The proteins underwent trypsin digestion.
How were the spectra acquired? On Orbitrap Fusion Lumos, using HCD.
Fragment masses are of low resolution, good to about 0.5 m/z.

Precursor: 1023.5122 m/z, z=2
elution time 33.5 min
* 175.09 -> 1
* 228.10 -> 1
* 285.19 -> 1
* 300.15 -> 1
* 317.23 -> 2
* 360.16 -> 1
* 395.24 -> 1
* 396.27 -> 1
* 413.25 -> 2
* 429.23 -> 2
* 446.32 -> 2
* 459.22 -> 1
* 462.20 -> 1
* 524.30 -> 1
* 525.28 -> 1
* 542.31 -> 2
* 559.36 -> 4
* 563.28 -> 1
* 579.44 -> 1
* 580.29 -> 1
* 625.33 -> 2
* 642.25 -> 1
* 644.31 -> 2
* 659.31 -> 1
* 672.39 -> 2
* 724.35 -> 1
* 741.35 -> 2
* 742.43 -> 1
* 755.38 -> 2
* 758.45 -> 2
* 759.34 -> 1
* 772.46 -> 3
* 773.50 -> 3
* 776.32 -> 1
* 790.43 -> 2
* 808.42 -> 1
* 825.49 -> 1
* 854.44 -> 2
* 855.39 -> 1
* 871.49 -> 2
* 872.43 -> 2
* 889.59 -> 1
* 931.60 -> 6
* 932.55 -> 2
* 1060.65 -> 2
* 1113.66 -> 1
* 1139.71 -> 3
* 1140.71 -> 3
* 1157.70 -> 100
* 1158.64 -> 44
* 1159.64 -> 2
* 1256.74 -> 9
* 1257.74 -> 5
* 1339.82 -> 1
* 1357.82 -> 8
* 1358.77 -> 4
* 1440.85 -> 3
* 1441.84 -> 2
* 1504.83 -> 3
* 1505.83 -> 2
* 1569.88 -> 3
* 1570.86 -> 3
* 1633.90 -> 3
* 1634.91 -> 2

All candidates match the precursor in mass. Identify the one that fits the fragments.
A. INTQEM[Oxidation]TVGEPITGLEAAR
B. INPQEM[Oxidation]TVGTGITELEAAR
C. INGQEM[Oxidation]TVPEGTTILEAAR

C, INGQEM[Oxidation]TVPEGTTILEAAR. b and y ions matched in the spectrum: 6 for A, 9 for B and 20 for C.

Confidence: 99%
What each peak is: 1157.70: y11, 1158.64: y11 isotope, 1256.74: y12, 1357.82: y13, 931.60: y9, 1257.74: y12 isotope, 1358.77: y13 isotope, 559.36: y5, 1139.71: y11-H2O, 1504.83: y14, 772.46: b7-H2O, 1633.90: y15, 871.49: b8-H2O, 317.23: y3, 1505.83: y14 isotope, 755.38: y7-H2O, 446.32: y4, 932.55: y9 isotope, 1060.65: y10, 1634.91: y15 isotope